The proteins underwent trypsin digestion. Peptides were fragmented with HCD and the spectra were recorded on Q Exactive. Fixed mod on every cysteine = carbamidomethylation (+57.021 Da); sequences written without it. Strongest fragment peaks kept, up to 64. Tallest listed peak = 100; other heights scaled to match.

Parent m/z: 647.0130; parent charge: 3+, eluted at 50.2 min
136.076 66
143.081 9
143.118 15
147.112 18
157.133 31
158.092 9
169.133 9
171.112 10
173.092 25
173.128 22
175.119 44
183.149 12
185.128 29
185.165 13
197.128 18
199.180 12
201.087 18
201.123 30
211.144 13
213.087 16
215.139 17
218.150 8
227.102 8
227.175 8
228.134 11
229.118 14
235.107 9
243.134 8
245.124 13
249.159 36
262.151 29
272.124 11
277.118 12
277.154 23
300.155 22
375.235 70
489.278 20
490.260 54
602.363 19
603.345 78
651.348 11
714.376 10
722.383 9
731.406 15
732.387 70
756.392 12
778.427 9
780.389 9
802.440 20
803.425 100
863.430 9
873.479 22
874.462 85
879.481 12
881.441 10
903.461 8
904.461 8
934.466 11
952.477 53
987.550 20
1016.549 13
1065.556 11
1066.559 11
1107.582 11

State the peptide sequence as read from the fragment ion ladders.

The precursor ion (m/z 647.0130, charge 3+) has a neutral mass of 1938.017 Da.

y ladder from the C-terminus, baseline water + proton = 19.018:
y1 175.119: +156.101 = R
y2 262.151: +87.032 = S
y3 375.235: +113.084 = L/I
y4 490.260: +115.025 = a mass that would fit D
y5 603.345: +113.085 = L/I
y6 732.387: +129.042 = E
y7 803.425: +71.038 = A
y8 874.462: +71.037 = A
y9 987.550: +113.088 = L/I
Last y ion to MH+: 951.47 = a gap (residues unknown)

The b ladder begins at 1.007 (a proton) and is read from the N-terminus:
b? 651.348: +650.341 = a gap (residues unknown)
b? 780.389: +129.041 = E
b? 881.441: +101.052 = T
b? 952.477: +71.036 = A
b? 1065.556: +113.079 = L/I

These singly charged ions give only part of the sequence: [650.341 Da]ETALAAEL[115.025 Da]LSR. L is written for L/I.

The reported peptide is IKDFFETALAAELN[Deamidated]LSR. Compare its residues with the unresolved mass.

IKDFF accounts for the 650.341 gap (calc. 650.343).
N[Deamidated] accounts for the 115.025 gap (calc. 115.027).
The whole peptide comes to 1938.010 Da, against 1938.017 measured.

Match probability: 98%
Fragment matches:
y1: 175.119
y2: 262.151
y3: 375.235
y4: 490.260
y5: 603.345
y6: 732.387
y7: 803.425
y8: 874.462
y9: 987.550
b5: 651.348
b6: 780.389
b7: 881.441
b8: 952.477
b9: 1065.556
y1-NH3: 158.092
y2-NH3: 245.124
y6-H2O: 714.376
y16-H2O²⁺: 904.461
b7-H2O: 863.430
b8-H2O: 934.466
int(AA): 143.081
int(AL-CO): 157.133
int(TA): 173.092
int(LS-CO): 173.128
int(AL): 185.128
int(AE): 201.087
int(LS): 201.123
int(EL-CO): 215.139
int(LN[Deamidated]): 229.118
int(EL): 243.134
int(AAE): 272.124
int(FE): 277.118
b9+i: 1066.559